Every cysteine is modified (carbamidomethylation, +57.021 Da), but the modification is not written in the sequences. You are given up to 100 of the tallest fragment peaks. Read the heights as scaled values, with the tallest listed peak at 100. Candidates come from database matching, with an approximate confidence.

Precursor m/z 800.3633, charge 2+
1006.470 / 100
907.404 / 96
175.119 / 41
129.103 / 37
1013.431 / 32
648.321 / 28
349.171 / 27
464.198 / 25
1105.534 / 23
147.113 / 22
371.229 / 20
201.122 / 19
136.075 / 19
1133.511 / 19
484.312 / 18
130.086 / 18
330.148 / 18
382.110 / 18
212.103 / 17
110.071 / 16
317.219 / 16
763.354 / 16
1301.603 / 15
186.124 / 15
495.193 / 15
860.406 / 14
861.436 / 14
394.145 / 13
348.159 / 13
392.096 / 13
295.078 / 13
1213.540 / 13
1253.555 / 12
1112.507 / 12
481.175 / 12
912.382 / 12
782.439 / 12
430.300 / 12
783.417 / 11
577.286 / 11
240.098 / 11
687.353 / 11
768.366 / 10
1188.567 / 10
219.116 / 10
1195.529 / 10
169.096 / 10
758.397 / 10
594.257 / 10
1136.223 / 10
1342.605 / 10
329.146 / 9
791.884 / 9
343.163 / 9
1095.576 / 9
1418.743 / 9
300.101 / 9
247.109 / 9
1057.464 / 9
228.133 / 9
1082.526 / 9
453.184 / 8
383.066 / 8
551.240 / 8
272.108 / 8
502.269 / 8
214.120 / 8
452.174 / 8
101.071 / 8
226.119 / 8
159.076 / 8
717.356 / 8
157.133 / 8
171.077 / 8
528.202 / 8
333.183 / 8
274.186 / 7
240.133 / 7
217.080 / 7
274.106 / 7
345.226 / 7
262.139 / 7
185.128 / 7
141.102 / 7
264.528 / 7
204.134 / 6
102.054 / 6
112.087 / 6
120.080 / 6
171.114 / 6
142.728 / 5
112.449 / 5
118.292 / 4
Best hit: LSM(+15.99)M(+15.99)VVGSDALDSDK
Estimated probability: 99%
Not ruled out: -
PTMs: oxidation on M3 and oxidation on M4 | Calculated monoisotopic mass: 1598.7168 Da | Error: -3.0 ppm | Cleavages seen: 12 of 14 | Protein match: Acyl protein synthase/acyl-CoA reductase RfbN (VC_0251, Q9KV99) | Taxon: Vibrio cholerae | Order not shown by the fragments: L1-S2, G7-S8
Identified fragments: y1 147.113, y2 262.139, y3 349.171, y4 464.198, y5 577.286, y6 648.321, y7 763.354, y9 907.404, y10 1006.470, y11 1105.534, b2 201.122, b3 348.159, b4 495.193, b5 594.257, y1-H2O 129.103, y1-NH3 130.086, y12-CH4SO 1188.567, b3-H2O 330.148, precursor-CH4SO++ 768.366, int SM(+15.99)M(+15.99) 382.110, int M(+15.99)M(+15.99)V 394.145, int SM(+15.99)M(+15.99)V 481.175

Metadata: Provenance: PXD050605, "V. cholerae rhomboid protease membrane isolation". The sample was prepared from Vibrio cholerae O1 biovar El Tor str. N16961. Conditions of this sample: strain: N16961; material: membrane fraction; fraction: gel band 10. Proteins were proteolysed with trypsin. MS/MS acquired on Orbitrap Fusion Lumos.